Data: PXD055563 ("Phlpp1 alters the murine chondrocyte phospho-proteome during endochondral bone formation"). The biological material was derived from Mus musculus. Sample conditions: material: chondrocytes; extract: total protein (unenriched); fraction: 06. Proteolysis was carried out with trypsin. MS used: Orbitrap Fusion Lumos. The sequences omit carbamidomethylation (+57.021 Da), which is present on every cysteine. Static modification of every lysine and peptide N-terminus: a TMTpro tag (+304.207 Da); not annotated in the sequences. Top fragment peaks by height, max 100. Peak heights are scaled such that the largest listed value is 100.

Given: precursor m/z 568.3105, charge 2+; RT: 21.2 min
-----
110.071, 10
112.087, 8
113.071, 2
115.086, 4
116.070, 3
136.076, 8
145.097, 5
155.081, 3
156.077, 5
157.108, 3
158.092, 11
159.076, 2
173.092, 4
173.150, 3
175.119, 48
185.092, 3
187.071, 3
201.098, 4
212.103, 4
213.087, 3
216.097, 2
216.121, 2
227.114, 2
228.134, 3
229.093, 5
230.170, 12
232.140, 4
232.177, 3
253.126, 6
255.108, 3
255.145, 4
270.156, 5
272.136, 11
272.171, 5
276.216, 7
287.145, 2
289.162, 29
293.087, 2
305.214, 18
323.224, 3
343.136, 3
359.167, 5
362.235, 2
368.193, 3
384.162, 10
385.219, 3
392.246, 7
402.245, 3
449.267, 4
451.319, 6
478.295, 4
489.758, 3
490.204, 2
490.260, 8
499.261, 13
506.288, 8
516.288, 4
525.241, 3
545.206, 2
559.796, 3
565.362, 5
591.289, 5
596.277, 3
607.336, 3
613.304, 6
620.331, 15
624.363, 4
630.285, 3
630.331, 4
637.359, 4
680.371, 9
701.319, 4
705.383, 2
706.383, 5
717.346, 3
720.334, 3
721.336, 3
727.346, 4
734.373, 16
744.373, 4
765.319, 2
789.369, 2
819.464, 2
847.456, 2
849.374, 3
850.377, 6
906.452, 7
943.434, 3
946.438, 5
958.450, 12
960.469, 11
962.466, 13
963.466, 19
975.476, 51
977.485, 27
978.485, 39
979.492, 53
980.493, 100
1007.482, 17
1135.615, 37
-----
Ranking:
1) SNNNLNR: 0.99
PTMs: only the fixed ones; Formula: C39[13C]7H79N15[15N]2O16; Explained intensity: 31%; Bond coverage: 6 of 6; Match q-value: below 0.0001; Protein match: Probable JmjC domain-containing histone demethylation protein 2C (Jmjd1c, Q69ZK6); Stretches of unproven order: none
Fragment matches: y1 at 175.119, y2 at 289.162, y3 at 402.245, y4 at 516.288, y5 at 630.331, y6 at 744.373, b1 at 392.246, b2 at 506.288, b3 at 620.331, b4 at 734.373, b5 at 847.456, y1-18 at 157.108, y1-17 at 158.092, y2-17 at 272.136, y3-17 at 385.219, y4-17 at 499.261, y5-17 at 613.304, y6-17 at 727.346, b4-17 at 717.346, a2 at 478.295, a4 at 706.383, a5 at 819.464, p-17(2+) at 559.796, p at 1135.615, int. NNN at 343.136, immonium R-17 at 112.087, whole tag at 305.214